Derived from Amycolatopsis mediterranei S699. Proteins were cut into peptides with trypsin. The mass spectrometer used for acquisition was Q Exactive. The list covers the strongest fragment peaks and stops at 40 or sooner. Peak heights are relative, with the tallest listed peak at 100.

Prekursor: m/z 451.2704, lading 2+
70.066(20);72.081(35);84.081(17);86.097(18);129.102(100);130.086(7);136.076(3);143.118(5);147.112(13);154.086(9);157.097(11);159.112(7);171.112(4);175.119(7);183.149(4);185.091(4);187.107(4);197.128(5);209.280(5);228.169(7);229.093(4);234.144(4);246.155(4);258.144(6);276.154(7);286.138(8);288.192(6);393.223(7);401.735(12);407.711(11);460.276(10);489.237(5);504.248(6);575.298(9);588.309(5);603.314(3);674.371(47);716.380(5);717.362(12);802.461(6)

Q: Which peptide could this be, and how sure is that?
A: VKVDALEK
Reliability: 99%
Competing matches: none in contention

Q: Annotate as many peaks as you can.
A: 147.112 = y1; 276.154 = y2; 460.276 = y4; 575.298 = y5; 674.371 = y6; 802.461 = y7; 401.735 = y7^2; 228.169 = b2; 129.102 = y1-18; 130.086 = y1-17; 258.144 = y2-18; 393.223 = y7-17^2; 286.138 = internal-VDA; 72.081 = imm V; 84.081 = imm K-17; 86.097 = imm L/I

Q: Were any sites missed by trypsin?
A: It contains 1, located after K2.

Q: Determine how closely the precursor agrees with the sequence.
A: The calculated m/z equals 451.2713; accordingly, the error equals -2.0 ppm.

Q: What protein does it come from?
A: Metal ABC transporter periplasmic protein (RAM_44635, A0A9R0UDR5), residues 174 to 181.

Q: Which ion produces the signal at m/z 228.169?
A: The peak at m/z 228.169 is the ion b2, which here means the first 2 residues (VK), charge 1+.